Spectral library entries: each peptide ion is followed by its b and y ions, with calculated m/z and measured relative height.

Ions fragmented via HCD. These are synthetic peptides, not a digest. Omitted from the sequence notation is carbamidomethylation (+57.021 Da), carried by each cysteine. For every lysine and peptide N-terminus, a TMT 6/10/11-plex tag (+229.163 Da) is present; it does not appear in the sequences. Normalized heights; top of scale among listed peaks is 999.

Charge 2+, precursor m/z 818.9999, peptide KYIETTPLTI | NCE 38
132.102 40 y1
233.150 300 y2
346.234 20 y3
443.286 140 y4
544.334 20 y5
547.337 559 b5++
587.428 180 b1
597.860 999 b6++
646.387 80 b7++
702.929 280 b8++
750.491 140 b2
753.453 60 b9++
863.576 120 b3
992.618 210 b4
1093.666 200 b5
1194.714 190 b6
1404.850 20 b8

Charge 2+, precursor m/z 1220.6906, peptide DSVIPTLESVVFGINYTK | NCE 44
345.197 330 b1
376.276 200 y1
432.229 999 b2
477.323 130 y2
531.298 779 b3
640.387 80 y3
644.382 410 b4
741.434 20 b5
754.430 110 y4
842.482 60 b6
867.514 30 y5
924.535 60 y6
955.566 20 b7
1071.604 50 y7
1084.609 20 b8
1170.672 30 y8
1171.641 20 b9

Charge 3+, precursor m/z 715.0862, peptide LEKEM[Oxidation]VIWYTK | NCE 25
343.254 50 b1
376.276 100 y1
415.281 30 b3++
472.297 40 b2
477.323 250 y2
479.802 140 b4++
553.320 100 b5++
602.854 330 b6++
640.387 410 y3
659.396 999 b7++
752.436 470 b8++
826.466 529 y4
833.968 250 b9++
836.481 60 y9++
884.491 80 b10++
901.002 90 y10++
939.550 200 y5
1038.619 40 y6
1185.654 30 y7